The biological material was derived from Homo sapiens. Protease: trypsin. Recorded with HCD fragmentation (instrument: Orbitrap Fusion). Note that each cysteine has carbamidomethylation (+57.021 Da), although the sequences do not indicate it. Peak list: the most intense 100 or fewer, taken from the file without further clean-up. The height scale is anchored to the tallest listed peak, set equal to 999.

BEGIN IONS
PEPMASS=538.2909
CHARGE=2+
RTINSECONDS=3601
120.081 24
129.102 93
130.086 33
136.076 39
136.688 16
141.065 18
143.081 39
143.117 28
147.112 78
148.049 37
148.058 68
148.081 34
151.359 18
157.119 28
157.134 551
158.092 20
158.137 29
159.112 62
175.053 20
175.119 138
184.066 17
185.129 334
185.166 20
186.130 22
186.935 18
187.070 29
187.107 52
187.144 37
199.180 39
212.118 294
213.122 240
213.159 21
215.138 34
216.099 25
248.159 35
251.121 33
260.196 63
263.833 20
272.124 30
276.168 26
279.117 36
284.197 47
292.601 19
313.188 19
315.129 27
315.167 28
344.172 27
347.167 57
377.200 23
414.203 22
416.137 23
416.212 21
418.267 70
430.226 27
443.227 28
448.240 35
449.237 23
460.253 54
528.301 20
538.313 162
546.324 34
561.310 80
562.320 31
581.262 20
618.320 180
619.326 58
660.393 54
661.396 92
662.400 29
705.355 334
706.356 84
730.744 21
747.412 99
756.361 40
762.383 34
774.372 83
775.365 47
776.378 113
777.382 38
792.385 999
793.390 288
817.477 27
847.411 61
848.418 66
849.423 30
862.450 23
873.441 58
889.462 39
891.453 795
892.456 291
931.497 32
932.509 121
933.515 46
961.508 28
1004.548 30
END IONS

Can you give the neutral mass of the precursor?
1074.567 Da; that is (m/z − 1.00728) times 2.

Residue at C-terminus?
Residue: arginine (R).

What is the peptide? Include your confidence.
AIVSSGTLGDR (confident)

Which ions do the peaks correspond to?
157.134 a2, 158.092 y1-NH3, 158.137 a2 13C, 159.112 internal-VS-CO, 175.119 y1, 185.129 b2, 185.166 internal-IV-CO, 186.130 b2 13C, 187.107 internal-VS, 187.144 internal-TL-CO, 213.159 internal-IV, 215.138 internal-TL, 284.197 b3, 344.172 y7-H2O++, 347.167 y3, 443.227 y4-NH3, 460.253 y4, 618.320 y6, 619.326 y6 13C, 705.355 y7, 706.356 y7 13C, 774.372 y8-H2O, 775.365 y8-NH3, 792.385 y8, 793.390 y8 13C, 873.441 y9-H2O, 891.453 y9, 892.456 y9 13C, 1004.548 y10

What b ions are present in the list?
b2 and b3.

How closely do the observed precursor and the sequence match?
Compared with the calculated m/z (538.2907), the error amounts to +0.3 ppm.

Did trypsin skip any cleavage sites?
There are none.